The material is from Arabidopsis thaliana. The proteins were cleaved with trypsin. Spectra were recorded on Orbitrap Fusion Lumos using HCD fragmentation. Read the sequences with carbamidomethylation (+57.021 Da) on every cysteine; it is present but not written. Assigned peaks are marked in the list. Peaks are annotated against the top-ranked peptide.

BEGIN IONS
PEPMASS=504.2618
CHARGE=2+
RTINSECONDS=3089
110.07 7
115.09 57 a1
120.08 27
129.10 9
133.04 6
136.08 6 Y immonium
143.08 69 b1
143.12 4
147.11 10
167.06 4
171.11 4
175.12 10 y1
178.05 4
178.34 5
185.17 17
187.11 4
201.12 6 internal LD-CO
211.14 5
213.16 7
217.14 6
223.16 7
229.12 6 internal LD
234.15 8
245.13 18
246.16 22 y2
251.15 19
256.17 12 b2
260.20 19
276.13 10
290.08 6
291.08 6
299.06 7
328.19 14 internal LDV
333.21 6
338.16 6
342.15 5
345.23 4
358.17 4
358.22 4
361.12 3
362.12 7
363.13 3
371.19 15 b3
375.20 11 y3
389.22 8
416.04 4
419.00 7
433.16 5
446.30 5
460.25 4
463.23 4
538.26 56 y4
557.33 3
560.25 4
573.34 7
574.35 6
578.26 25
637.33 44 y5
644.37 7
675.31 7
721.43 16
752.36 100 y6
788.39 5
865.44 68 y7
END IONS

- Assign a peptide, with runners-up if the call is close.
  (carb)-VLDVYEAR
P(correct): 90%
Other candidates: none

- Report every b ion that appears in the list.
  b1, b2 and b3.

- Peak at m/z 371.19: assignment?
  The signal at m/z 371.19 is annotated b3: the first 3 residues (VLD), charge 1+.

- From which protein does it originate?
  Glutathione S-transferase F2 (GSTF2, P46422), residues 147 to 154; it is shared, with other genes numbering 13.